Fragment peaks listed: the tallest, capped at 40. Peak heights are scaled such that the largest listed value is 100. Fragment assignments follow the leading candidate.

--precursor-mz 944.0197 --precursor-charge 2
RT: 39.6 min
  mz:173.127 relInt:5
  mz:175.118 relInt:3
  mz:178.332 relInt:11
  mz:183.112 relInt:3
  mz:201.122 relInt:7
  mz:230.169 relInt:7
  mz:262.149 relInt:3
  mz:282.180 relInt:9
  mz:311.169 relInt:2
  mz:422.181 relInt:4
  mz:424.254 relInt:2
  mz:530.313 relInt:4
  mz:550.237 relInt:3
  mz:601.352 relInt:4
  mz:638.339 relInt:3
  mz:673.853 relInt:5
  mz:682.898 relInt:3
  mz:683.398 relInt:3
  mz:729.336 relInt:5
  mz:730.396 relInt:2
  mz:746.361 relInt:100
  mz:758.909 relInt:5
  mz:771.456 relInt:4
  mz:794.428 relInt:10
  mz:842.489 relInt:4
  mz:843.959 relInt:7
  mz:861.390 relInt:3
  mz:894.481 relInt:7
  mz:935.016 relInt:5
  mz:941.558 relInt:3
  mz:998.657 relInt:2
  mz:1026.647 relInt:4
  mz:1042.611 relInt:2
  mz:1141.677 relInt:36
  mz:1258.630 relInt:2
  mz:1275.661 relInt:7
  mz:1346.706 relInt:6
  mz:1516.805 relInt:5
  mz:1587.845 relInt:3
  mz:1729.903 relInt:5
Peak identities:
173.127	a2
175.118	y1
183.112	b2-H2O
201.122	b2
230.169	intact tag
262.149	y2
282.180	b3-H2O
422.181	y3
530.313	internal-GK[TMT6plex]D
550.237	y4
601.352	internal-AGK[TMT6plex]D
638.339	y9 2+
673.853	y10 2+
729.336	y6-NH3
730.396	y11 2+
746.361	y6
758.909	y12 2+
794.428	y13 2+
843.959	y14 2+
861.390	y7
894.481	y15 2+
935.016	prec-H2O 2+
998.657	a9
1026.647	b9
1141.677	b10
1258.630	y9-NH3
1275.661	y9
1346.706	y10
1516.805	y12
1587.845	y13
Potential peptides:
- VTVAGLAGK[TMT6plex]DPVQC[Carbamidomethyl]SR [0.99]
PTMs: a TMT 6/10/11-plex tag on K9 and carbamidomethylation on C14
Formula: C77[13C]4H140N23[15N]O25S
Calculated mass: 1886.0247 Da
Precursor error: +0.1 ppm
Matched intensity: 87%
Organism: Homo sapiens
Order not fixed by the main ion series: G8-K9, P11-V12

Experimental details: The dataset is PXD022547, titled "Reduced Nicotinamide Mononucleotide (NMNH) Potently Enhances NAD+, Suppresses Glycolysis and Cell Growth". Derived from Homo sapiens. Experimental condition: material: cultured cells. The proteins had been digested by trypsin. Acquisition: HCD on Orbitrap Fusion Lumos.